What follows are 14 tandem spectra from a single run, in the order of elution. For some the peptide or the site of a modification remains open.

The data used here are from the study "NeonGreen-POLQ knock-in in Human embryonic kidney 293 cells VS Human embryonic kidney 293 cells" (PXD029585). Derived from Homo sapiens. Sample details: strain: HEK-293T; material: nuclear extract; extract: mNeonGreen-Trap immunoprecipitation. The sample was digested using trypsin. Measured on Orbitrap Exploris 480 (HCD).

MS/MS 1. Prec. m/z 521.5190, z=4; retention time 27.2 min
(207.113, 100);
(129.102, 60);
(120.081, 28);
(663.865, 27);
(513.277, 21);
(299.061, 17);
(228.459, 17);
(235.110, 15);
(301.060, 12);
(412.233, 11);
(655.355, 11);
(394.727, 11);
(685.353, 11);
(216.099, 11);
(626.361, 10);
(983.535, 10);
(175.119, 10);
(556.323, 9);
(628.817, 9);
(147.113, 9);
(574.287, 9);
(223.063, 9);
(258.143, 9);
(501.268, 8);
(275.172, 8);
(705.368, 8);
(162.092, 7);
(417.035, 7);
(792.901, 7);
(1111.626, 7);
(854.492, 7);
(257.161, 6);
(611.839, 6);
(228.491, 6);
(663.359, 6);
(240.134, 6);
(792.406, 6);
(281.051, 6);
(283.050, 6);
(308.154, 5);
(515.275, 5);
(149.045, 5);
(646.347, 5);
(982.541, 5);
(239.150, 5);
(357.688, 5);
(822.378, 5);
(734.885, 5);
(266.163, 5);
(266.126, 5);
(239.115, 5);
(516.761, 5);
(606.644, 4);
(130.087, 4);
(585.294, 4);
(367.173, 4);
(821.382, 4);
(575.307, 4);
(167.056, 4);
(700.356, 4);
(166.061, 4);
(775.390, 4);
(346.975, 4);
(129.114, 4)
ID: HKPHDVISHEDGTLWRR
Confidence in the match: 0.90
Lower-ranked matches: none
Calculated monoisotopic mass: 2082.0508 Da
Precursor mass error: -1.9 ppm
Backbone bonds with an ion: 10 of 16
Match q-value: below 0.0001
Protein match: Nucleoporin NUP188 (NUP188, Q5SRE5)
Interpreted peaks: 394.727 (y6²⁺), 685.353 (y11²⁺), 175.119 (y1), 628.817 (y10²⁺), 574.287 (y14³⁺), 792.901 (y13²⁺ isotope), 792.406 (y13²⁺), 308.154 (b5²⁺), 357.688 (b6²⁺), 734.885 (y12²⁺), 266.163 (b2), 516.761 (y8²⁺), 606.644 (y15³⁺), 585.294 (y9²⁺), 129.114 (Imm-R)

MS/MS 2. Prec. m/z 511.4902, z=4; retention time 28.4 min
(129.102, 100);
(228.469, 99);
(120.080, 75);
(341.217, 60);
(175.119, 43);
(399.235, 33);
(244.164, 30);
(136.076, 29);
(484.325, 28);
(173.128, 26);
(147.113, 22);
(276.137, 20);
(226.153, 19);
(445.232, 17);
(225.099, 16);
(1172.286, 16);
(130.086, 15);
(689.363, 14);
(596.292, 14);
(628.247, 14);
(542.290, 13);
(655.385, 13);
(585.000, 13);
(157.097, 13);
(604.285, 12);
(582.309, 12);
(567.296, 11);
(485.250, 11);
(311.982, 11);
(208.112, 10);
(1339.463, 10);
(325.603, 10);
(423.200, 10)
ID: KM(+15.99)PMENENHQVFSNPPK
Confidence in the match: 0.80
Lower-ranked matches: KMPM(+15.99)ENENHQVFSNPPK 0.10
Protein match: MORC family CW-type zinc finger protein 4 (MORC4, Q8TE76)
Interpreted peaks, assuming the first: 129.102 (y1-H2O), 120.080 (Imm-F), 341.217 (y3), 244.164 (y2), 147.113 (y1), 276.137 (b2), 226.153 (y2-H2O), 130.086 (y1-NH3), 689.363 (y6), 542.290 (y5)

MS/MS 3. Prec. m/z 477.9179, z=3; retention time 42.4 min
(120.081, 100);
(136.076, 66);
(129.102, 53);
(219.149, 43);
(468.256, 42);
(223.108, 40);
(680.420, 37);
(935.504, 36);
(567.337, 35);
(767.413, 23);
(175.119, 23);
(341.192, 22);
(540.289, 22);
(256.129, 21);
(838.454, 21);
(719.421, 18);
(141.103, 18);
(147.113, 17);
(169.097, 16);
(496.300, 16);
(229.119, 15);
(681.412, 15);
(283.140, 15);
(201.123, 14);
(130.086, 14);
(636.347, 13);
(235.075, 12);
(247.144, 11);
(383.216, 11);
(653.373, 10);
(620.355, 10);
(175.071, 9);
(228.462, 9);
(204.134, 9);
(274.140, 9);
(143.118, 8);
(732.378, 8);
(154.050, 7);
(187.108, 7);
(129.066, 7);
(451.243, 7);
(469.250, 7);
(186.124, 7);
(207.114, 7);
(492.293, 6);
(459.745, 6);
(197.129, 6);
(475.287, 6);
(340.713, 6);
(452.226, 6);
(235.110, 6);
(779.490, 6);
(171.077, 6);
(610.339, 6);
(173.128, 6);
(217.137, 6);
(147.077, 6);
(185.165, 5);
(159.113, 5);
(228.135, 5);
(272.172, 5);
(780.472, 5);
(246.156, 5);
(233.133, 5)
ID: VFSYPANLAQHGK
Confidence in the match: 0.99
Lower-ranked matches: none
Calculated monoisotopic mass: 1430.7306 Da
Precursor mass error: +0.9 ppm
Backbone bonds with an ion: 10 of 12
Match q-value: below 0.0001
Protein match: Zinc finger protein 607 (ZNF607, Q96SK3)
Interpreted peaks: 120.081 (Imm-F), 136.076 (Imm-Y), 129.102 (y1-H2O), 219.149 (a2), 468.256 (y9²⁺), 935.504 (y9), 767.413 (y7), 341.192 (y3), 540.289 (y5), 838.454 (y8), 141.103 (int(PA-CO)), 147.113 (y1), 169.097 (int(PA)), 283.140 (int(PAN)), 130.086 (y1-NH3), 636.347 (y6-NH3), 247.144 (b2), 653.373 (y6), 204.134 (y2), 187.108 (y2-NH3), 451.243 (y4-H2O), 469.250 (y4), 186.124 (y2-H2O), 207.114 (int(FS-CO)), 459.745 (y9-NH3²⁺), 452.226 (y4-NH3), 235.110 (int(FS)), 228.135 (int(NL))

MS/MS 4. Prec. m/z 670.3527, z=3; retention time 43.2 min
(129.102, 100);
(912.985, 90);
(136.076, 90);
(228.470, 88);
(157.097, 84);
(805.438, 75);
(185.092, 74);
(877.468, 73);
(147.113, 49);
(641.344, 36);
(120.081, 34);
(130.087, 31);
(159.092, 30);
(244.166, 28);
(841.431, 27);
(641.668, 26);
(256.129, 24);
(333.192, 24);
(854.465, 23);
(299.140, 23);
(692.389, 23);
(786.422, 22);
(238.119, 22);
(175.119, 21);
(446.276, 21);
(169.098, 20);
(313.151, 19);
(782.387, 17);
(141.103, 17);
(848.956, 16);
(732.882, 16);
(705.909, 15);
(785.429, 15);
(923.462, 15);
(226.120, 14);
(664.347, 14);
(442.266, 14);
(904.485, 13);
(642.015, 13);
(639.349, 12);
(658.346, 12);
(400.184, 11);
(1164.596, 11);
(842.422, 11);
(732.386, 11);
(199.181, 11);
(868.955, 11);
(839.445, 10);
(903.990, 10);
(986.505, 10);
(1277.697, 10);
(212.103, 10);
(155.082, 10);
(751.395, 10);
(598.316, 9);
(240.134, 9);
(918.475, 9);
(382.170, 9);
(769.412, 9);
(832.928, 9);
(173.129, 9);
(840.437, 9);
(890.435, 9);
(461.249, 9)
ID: SPAGSPELRKPSGSPDLWK
Confidence in the match: 0.99
Lower-ranked matches: none
Calculated monoisotopic mass: 2008.0378 Da
Precursor mass error: -0.8 ppm
Backbone bonds with an ion: 10 of 18
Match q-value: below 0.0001
Protein match: Chromosome alignment-maintaining phosphoprotein 1 (CHAMP1, Q96JM3)
Interpreted peaks: 129.102 (y1-H2O), 912.985 (y17²⁺), 157.097 (a2), 805.438 (y14²⁺), 185.092 (b2), 877.468 (y16²⁺), 147.113 (y1), 641.344 (y18³⁺), 130.087 (y1-NH3), 159.092 (Imm-W), 256.129 (b3), 333.192 (y2), 692.389 (y12²⁺), 238.119 (b3-H2O), 446.276 (y3), 169.098 (int(PA)), 313.151 (b4), 782.387 (b16²⁺), 141.103 (int(PA-CO)), 848.956 (y15²⁺), 923.462 (b18-NH3²⁺), 226.120 (int(PAG)), 664.347 (parent-H2O³⁺), 904.485 (y17-H2O²⁺ isotope), 400.184 (b5), 868.955 (y16-NH3²⁺), 903.990 (y17-H2O²⁺), 986.505 (y9), 382.170 (b5-H2O), 840.437 (y15-NH3²⁺)

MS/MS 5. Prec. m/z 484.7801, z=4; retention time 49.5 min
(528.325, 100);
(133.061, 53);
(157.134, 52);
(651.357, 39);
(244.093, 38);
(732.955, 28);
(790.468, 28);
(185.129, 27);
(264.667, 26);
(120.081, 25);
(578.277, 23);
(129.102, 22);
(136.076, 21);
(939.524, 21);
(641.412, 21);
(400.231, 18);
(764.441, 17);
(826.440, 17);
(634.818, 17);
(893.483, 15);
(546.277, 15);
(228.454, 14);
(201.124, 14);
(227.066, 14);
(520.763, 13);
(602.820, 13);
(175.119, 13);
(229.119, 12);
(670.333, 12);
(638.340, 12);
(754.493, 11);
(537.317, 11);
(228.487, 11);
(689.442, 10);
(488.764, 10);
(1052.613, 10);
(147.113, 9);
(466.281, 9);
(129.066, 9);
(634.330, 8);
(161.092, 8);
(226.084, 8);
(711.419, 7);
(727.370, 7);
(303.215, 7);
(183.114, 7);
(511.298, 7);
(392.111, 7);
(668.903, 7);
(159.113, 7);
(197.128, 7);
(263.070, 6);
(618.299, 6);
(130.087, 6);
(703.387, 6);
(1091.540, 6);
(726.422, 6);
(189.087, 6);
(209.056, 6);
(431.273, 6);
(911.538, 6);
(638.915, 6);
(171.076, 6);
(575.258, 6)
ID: DQLDSTGRPLVILPQRK
Confidence in the match: 0.99
Lower-ranked matches: none
Calculated monoisotopic mass: 1935.0902 Da
Precursor mass error: +0.6 ppm
Backbone bonds with an ion: 11 of 16
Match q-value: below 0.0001
Protein match: Transcription termination factor 2 (TTF2, Q9UNY4)
Interpreted peaks: 528.325 (y4), 244.093 (b2), 732.955 (y13²⁺), 790.468 (y14²⁺), 264.667 (y4²⁺), 129.102 (y1-H2O), 641.412 (y5), 227.066 (b2-NH3), 754.493 (y6), 689.442 (y12²⁺), 147.113 (y1), 226.084 (b2-H2O), 303.215 (y2), 511.298 (y4-NH3), 130.087 (y1-NH3), 431.273 (y3), 638.915 (y11²⁺)
Likely co-fragmented peptide: LALDM(+15.99)EINAYRK (3+, m/z 484.92): 185.129 (b2), 466.281 (y3), 537.317 (y4), 651.357 (y5), 764.441 (y6), 893.483 (y7)

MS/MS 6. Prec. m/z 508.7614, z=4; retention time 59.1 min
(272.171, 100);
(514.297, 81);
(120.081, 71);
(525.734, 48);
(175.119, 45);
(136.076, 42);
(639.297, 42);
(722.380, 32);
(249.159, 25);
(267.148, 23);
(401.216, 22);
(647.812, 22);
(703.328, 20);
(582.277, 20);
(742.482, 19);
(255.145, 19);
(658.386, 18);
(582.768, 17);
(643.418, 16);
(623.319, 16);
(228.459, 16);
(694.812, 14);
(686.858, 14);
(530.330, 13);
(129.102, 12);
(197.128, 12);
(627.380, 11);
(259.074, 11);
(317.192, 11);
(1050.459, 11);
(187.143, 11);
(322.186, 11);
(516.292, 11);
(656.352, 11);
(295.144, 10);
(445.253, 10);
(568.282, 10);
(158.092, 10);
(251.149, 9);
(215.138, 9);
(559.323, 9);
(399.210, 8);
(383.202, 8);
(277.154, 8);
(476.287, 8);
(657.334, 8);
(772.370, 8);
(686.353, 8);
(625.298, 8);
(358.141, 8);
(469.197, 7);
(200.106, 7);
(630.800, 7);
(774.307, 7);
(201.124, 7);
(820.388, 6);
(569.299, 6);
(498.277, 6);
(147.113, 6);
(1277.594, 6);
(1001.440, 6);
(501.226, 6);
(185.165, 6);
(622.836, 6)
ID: LYSDRHYDLNQLLEPR
Confidence in the match: 0.99
Lower-ranked matches: none
Calculated monoisotopic mass: 2031.0174 Da
Precursor mass error: -0.4 ppm
Backbone bonds with an ion: 10 of 15
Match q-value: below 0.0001
Protein match: Nuclear pore complex protein Nup98-Nup96 (NUP98, P52948)
Interpreted peaks: 272.171 (y2), 514.297 (y4), 525.734 (b8²⁺), 175.119 (y1), 136.076 (Imm-Y), 639.297 (b10²⁺), 249.159 (a2), 401.216 (y3), 703.328 (b11²⁺), 582.277 (b9²⁺), 255.145 (y2-NH3), 694.812 (b11-NH3²⁺), 627.380 (y5), 1050.459 (b8), 158.092 (y1-NH3), 383.202 (y3-H2O), 277.154 (b2), 772.370 (b6), 1277.594 (b10)

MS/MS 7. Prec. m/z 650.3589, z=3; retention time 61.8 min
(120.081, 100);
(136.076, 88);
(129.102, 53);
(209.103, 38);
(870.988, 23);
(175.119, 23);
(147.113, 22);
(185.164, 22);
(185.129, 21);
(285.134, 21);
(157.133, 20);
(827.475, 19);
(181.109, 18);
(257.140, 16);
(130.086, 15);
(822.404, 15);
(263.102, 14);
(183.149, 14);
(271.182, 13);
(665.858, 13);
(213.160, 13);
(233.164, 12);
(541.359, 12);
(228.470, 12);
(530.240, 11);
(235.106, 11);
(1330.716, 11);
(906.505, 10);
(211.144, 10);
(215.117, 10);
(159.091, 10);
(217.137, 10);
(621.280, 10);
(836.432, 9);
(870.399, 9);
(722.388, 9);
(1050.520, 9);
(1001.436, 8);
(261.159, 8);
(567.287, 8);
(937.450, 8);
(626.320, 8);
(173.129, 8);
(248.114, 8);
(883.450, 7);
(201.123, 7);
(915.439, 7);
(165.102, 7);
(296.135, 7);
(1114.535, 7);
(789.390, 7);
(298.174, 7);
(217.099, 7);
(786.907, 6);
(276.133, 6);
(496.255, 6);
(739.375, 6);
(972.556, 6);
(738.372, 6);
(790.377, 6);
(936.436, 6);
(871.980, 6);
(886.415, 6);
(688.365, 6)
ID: HASPILPITEFSDIPRR
Confidence in the match: 0.90
Lower-ranked matches: none
Calculated monoisotopic mass: 1948.0530 Da
Precursor mass error: +0.9 ppm
Backbone bonds with an ion: 6 of 16
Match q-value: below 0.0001
Protein match: Lamina-associated polypeptide 2, isoforms beta/gamma (TMPO, P42167)
Interpreted peaks: 120.081 (Imm-F), 209.103 (b2), 870.988 (y15²⁺), 175.119 (y1), 827.475 (y14²⁺), 181.109 (a2), 271.182 (y4²⁺), 665.858 (y11²⁺), 541.359 (y4), 1330.716 (y11), 906.505 (y16²⁺), 296.135 (b3), 298.174 (int(SPI))

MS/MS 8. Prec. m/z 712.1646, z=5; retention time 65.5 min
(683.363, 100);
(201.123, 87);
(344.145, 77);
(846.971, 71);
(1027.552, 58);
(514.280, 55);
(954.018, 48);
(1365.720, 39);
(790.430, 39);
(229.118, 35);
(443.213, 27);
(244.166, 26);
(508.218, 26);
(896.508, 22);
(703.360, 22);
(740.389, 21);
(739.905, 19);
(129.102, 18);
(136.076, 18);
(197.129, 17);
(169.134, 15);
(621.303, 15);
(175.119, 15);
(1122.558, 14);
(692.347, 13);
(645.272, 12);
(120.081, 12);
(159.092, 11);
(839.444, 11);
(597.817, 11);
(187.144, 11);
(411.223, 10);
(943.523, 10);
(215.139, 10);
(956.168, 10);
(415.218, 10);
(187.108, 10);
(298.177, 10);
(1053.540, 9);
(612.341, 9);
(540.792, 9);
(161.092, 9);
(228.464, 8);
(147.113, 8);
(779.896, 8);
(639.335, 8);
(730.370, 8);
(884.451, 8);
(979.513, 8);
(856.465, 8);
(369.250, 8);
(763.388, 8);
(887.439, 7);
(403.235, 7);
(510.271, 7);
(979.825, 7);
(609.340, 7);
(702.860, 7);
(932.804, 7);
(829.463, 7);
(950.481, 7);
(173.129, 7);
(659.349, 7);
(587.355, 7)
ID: LELREENPLNHNVVDASTAHRIDGLAALSMDR
Confidence in the match: 0.90
Lower-ranked matches: none
Calculated monoisotopic mass: 3555.7852 Da
Precursor mass error: +0.4 ppm
Backbone bonds with an ion: 10 of 31
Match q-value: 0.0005
Protein match: BCL-6 corepressor (BCOR, Q6W2J9)
Interpreted peaks: 508.218 (y4), 621.303 (y5), 175.119 (y1), 692.347 (y6), 215.139 (a2), 779.896 (b13²⁺), 730.370 (b12²⁺), 884.451 (b7), 979.513 (b27³⁺), 763.388 (y7), 950.481 (y18²⁺), 659.349 (y12²⁺)
Likely co-fragmented peptide: DLDVITIPSKDVVMVHEPK (3+, m/z 712.39): 147.113 (y1), 229.118 (b2), 244.166 (y2), 344.145 (b3), 443.213 (b4), 510.271 (y4), 609.340 (y5), 839.444 (y7), 1053.540 (y9), 1365.720 (y12)

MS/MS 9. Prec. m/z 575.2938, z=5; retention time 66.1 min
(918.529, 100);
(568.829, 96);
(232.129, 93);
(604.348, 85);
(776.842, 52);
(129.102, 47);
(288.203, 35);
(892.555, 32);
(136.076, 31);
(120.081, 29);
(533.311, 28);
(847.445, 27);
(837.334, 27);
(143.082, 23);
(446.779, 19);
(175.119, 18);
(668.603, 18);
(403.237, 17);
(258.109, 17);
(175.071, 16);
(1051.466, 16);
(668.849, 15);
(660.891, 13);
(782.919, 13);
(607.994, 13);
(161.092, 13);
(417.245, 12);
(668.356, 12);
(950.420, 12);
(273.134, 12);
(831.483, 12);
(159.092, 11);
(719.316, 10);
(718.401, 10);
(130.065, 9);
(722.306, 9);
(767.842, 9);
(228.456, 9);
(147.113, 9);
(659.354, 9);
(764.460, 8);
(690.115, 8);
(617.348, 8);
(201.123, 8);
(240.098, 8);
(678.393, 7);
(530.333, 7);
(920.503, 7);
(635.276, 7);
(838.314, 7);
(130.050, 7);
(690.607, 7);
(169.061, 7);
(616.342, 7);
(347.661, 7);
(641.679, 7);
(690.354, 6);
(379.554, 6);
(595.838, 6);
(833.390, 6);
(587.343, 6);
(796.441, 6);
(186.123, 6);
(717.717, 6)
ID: NWYPAHIEDIDYEEGKVLIHFKR
Confidence in the match: 0.60
Lower-ranked matches: something else 0.40
Interpreted peaks: 136.076 (Imm-Y), 120.081 (Imm-F), 175.119 (y1), 273.134 (a2), 159.092 (Imm-W), 678.393 (y11²⁺), 587.343 (y4)

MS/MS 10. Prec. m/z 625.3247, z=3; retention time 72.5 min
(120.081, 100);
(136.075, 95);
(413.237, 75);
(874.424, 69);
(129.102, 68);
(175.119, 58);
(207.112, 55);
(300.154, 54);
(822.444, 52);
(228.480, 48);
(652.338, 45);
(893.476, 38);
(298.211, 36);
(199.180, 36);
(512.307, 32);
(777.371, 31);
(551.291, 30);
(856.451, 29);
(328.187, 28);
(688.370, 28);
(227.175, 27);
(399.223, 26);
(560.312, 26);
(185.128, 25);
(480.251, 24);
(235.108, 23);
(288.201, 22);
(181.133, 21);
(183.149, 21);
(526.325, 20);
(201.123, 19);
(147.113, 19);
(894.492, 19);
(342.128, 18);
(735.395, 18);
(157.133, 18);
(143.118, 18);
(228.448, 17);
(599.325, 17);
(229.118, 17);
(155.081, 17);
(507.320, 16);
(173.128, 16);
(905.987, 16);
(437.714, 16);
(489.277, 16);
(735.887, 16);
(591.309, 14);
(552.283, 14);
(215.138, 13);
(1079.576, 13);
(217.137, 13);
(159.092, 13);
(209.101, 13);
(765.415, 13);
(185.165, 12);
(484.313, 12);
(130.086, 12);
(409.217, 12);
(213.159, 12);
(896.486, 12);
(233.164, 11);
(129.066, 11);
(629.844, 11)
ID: AYSTTSIASVAGLTAAAYR
Confidence in the match: 0.99
Lower-ranked matches: none
Calculated monoisotopic mass: 1872.9581 Da
Precursor mass error: -3.1 ppm
Backbone bonds with an ion: 10 of 18
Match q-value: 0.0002
Protein match: NADH dehydrogenase [ubiquinone] 1 alpha subcomplex subunit 11 (NDUFA11, Q86Y39)
Interpreted peaks: 136.075 (Imm-Y), 175.119 (y1), 207.112 (a2), 822.444 (y8), 652.338 (y6), 893.476 (y9), 777.371 (b8-H2O), 551.291 (y5), 480.251 (y4), 235.108 (b2), 1079.576 (y11), 765.415 (y7), 409.217 (y3)

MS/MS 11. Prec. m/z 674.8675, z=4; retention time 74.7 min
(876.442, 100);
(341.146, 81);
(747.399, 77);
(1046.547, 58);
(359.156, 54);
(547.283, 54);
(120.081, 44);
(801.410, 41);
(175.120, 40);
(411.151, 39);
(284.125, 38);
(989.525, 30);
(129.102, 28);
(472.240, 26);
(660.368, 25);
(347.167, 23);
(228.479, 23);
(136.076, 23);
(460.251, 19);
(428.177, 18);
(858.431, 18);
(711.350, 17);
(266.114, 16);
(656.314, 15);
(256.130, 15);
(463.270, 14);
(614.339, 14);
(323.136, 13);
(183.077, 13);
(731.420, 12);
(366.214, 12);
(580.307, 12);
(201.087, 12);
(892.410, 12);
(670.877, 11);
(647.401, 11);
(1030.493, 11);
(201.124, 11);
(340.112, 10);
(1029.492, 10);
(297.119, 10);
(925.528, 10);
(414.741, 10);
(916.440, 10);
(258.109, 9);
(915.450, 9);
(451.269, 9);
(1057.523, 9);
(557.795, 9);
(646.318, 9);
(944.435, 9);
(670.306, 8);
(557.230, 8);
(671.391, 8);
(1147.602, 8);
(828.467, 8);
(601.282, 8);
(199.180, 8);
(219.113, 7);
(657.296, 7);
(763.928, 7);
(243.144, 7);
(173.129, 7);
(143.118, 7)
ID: GSEAEGLKGDIISVIIANKPEASLER
Confidence in the match: 0.90
Lower-ranked matches: none
Calculated monoisotopic mass: 2695.4392 Da
Precursor mass error: +0.6 ppm
Backbone bonds with an ion: 8 of 25
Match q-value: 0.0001
Protein match: Zinc finger and SCAN domain-containing protein 21 (ZSCAN21, Q9Y5A6)
Interpreted peaks: 801.410 (y7), 175.120 (y1), 614.339 (y11²⁺), 670.877 (y12²⁺), 925.528 (y17-H2O²⁺), 916.440 (a10), 1057.523 (b11), 557.795 (y10²⁺), 944.435 (b10), 763.928 (y14²⁺)
Likely co-fragmented peptide: KEYLNEDVNGFMEYLR (3+, m/z 673.99): 451.269 (y3), 580.307 (y4), 711.350 (y5), 892.410 (b7)

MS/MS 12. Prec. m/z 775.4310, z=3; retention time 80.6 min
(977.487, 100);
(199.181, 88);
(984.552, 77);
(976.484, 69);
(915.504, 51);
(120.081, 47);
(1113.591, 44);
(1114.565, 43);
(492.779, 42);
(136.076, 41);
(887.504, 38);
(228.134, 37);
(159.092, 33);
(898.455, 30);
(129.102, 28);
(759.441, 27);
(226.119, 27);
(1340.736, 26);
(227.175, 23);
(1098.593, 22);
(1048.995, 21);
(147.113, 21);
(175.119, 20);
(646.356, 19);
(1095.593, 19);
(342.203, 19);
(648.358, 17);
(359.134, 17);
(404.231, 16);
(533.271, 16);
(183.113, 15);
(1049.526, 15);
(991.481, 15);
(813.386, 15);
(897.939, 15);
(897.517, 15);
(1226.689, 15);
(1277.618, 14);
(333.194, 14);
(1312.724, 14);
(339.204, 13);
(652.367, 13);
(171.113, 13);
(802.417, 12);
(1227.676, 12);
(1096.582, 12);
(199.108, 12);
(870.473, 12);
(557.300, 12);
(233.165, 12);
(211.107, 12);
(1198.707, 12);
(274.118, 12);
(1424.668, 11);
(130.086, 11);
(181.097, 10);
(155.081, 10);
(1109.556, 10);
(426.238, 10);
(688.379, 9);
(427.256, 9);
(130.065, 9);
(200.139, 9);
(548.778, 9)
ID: LNYTRPGLPTLNPQLLEAWK
Confidence in the match: 0.99
Lower-ranked matches: none
Calculated monoisotopic mass: 2323.2689 Da
Precursor mass error: +1.0 ppm
Backbone bonds with an ion: 13 of 19
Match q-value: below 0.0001
Protein match: Zinc finger protein 512B (ZNF512B, Q96KM6)
Interpreted peaks: 199.181 (int(LL-CO)), 984.552 (y8), 915.504 (b8), 492.779 (y8²⁺), 136.076 (Imm-Y), 887.504 (y7), 228.134 (b2), 159.092 (Imm-W), 129.102 (y1-H2O), 759.441 (y6), 226.119 (int(PQ)), 1340.736 (b12), 227.175 (int(LL)), 1098.593 (y9), 147.113 (y1), 646.356 (y5), 1095.593 (b10-H2O), 404.231 (y3), 533.271 (y4), 1226.689 (b11), 333.194 (y2), 1312.724 (y11), 339.204 (int(PQL)), 652.367 (int(PQLLEA)), 171.113 (int(GL)), 802.417 (b7), 1096.582 (b10-NH3), 199.108 (int(PT)), 870.473 (y7-NH3), 211.107 (b2-NH3), 130.086 (y1-NH3), 181.097 (int(PT-H2O)), 155.081 (int(PG)), 426.238 (int(PTLN)), 427.256 (int(LLEA)), 200.139 (a2)

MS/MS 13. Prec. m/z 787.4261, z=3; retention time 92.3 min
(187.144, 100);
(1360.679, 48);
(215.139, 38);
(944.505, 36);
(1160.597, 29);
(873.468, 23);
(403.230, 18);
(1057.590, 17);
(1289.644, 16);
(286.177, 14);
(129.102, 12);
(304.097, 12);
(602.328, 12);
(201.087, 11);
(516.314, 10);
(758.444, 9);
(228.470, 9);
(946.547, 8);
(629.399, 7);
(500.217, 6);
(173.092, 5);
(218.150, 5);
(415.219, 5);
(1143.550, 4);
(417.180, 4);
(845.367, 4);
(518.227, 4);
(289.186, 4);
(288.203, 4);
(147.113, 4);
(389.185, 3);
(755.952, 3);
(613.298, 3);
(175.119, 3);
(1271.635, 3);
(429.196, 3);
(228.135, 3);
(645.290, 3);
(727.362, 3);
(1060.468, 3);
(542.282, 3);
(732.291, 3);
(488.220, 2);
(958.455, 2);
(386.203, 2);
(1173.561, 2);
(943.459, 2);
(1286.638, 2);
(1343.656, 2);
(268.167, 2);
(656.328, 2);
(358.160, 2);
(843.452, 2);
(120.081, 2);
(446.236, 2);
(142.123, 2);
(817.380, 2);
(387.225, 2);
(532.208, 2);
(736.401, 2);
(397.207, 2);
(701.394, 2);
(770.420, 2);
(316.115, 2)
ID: TADWRDVSELLKPLGLYDLR
Confidence in the match: 0.90
Lower-ranked matches: none
Calculated monoisotopic mass: 2359.2536 Da
Precursor mass error: +1.2 ppm
Backbone bonds with an ion: 8 of 19
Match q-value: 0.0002
Protein match: Methyl-CpG-binding domain protein 4 (MBD4, O95243)
Interpreted peaks: 403.230 (y3), 173.092 (b2), 288.203 (y2), 175.119 (y1), 1060.468 (b9), 386.203 (y3-NH3), 1173.561 (b10), 1286.638 (b11), 736.401 (y6)
Likely co-fragmented peptide: TIAECLADELINAAK (2+, m/z 787.91): 147.113 (y1), 215.139 (b2), 218.150 (y2), 286.177 (b3), 289.186 (y3), 415.219 (b4), 516.314 (y5), 518.227 (b5), 629.399 (y6), 758.444 (y7), 817.380 (b8), 873.468 (y8), 944.505 (y9), 1057.590 (y10), 1160.597 (y11), 1289.644 (y12), 1360.679 (y13)

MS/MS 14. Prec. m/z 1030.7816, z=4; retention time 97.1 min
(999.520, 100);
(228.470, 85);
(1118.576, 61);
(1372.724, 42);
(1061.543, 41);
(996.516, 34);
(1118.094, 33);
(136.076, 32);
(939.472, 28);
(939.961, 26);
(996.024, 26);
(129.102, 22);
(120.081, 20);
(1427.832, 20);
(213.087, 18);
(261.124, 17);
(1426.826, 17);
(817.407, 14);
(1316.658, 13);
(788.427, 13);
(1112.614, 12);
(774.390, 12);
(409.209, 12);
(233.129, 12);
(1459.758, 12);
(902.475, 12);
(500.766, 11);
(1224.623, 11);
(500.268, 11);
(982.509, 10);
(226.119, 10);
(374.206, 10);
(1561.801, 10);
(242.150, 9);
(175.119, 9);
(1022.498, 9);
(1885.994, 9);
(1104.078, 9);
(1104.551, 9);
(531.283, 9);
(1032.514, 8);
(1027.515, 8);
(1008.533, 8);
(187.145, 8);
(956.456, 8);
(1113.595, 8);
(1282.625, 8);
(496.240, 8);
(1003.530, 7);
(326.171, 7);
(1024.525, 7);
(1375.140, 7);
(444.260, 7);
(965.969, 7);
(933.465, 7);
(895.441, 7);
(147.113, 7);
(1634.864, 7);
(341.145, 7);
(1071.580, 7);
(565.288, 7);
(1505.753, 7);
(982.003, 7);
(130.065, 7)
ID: RQDGGLFKGPPYPGYPFIMIPDLTSPYLPNGSLSPTAR
Confidence in the match: 0.90
Lower-ranked matches: none
Calculated monoisotopic mass: 4119.0928 Da
Precursor mass error: +1.1 ppm
Backbone bonds with an ion: 16 of 37
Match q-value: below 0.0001
Protein match: Transcription factor 7-like 2 (TCF7L2, Q9NQB0)
Interpreted peaks: 999.520 (y10), 1372.724 (y13), 1061.543 (b19²⁺), 1118.094 (b20²⁺), 136.076 (Imm-Y), 939.472 (b17²⁺), 996.024 (b18²⁺), 120.081 (Imm-F), 213.087 (int(PD)), 261.124 (int(PY)), 817.407 (b15²⁺), 1316.658 (b12), 788.427 (y8), 1112.614 (y11), 774.390 (b7), 233.129 (int(PY-CO)), 1459.758 (y14), 902.475 (b8), 500.766 (y10²⁺ isotope), 500.268 (y10²⁺), 982.509 (y10-NH3), 374.206 (int(PYL)), 175.119 (y1), 1885.994 (y18), 531.283 (y5), 1113.595 (y21-NH3²⁺), 326.171 (int(IPD)), 444.260 (y4)